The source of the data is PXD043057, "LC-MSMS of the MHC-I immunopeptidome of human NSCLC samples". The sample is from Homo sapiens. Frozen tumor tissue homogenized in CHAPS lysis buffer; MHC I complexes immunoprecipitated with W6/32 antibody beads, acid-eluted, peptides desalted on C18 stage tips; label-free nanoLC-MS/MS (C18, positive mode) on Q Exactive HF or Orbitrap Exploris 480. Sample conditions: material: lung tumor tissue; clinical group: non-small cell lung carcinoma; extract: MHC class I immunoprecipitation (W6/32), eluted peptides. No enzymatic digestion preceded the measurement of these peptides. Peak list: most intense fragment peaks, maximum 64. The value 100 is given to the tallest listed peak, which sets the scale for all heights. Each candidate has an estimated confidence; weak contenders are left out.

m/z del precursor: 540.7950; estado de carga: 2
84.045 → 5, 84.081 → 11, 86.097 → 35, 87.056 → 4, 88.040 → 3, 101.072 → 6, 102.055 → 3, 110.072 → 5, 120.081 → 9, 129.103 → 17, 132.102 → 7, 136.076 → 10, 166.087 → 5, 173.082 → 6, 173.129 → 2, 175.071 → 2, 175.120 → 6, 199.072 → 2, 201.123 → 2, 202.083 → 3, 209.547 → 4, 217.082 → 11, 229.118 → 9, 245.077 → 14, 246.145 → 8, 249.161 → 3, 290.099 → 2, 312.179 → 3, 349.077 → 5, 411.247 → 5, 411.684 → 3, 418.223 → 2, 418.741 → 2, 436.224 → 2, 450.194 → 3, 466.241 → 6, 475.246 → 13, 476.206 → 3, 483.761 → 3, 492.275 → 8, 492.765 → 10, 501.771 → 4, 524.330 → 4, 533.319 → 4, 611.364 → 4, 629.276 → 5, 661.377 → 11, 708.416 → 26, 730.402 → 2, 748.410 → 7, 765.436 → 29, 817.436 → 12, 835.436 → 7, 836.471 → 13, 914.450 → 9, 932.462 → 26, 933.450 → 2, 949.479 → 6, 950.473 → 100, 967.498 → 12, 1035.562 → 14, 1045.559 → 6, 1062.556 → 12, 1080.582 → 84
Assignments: 132.102 (y1); 246.145 (y2); 533.319 (b4); 661.377 (b5); 748.410 (b6); 835.436 (b7); 418.223 (b7(2+)); 949.479 (b8); 475.246 (b8(2+)); 229.118 (y2-17); 730.402 (b6-18); 817.436 (b7-18); 932.462 (b8-17); 466.241 (b8-18(2+)); 1080.582 (parent); 84.045 (immonium Q-17); 84.081 (immonium K-17); 86.097 (immonium L/I); 87.056 (immonium N); 101.072 (immonium Q); 120.081 (immonium F)
Hits:
1) KRFTQSSNL 98%
Molecular formula: C46H77N15O15
Intensity explained: 42%
Protein's organism: Homo sapiens
Observed mass: 1079.575 Da